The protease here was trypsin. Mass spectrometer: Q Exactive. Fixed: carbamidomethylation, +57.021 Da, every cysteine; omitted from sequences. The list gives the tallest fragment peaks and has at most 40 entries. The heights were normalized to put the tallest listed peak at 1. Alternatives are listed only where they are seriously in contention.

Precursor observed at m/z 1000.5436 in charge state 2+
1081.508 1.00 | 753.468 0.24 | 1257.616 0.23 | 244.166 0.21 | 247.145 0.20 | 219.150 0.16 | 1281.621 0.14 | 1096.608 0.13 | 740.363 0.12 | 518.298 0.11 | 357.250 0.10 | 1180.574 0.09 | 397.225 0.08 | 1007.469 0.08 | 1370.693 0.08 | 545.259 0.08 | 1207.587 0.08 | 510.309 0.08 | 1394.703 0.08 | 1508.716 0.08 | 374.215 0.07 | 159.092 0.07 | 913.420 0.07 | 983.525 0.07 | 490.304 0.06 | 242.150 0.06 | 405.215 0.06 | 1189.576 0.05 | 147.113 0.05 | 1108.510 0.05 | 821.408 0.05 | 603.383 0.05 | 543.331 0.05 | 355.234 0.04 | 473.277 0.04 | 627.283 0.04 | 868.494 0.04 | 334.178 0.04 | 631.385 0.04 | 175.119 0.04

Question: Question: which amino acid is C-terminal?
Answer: It is lysine (K).

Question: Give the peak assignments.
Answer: y1 +K = 147.113, y2 +P = 244.166, y3 +L = 357.250, y4 +W = 543.331, y6 +PL = 753.468, y7 +D = 868.494, y8 +D = 983.525, y9 +I = 1096.608, b2 +VF = 247.145, a2 = 219.150, PLW internal = 397.225, PLWL internal = 510.309, imm. W = 159.092

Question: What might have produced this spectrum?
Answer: VFISTENLIDDPLWLPK
Probability: 99%
Alternatives: none in contention
Probable second peptide in the scan: YLGALILPDEAELQAWAK, 2+, precursor 1001.04. Ions: b3 = 334.178, b4 = 405.215, b5 = 518.298, b6 = 631.385, y11 = 1257.616, y12 = 1370.693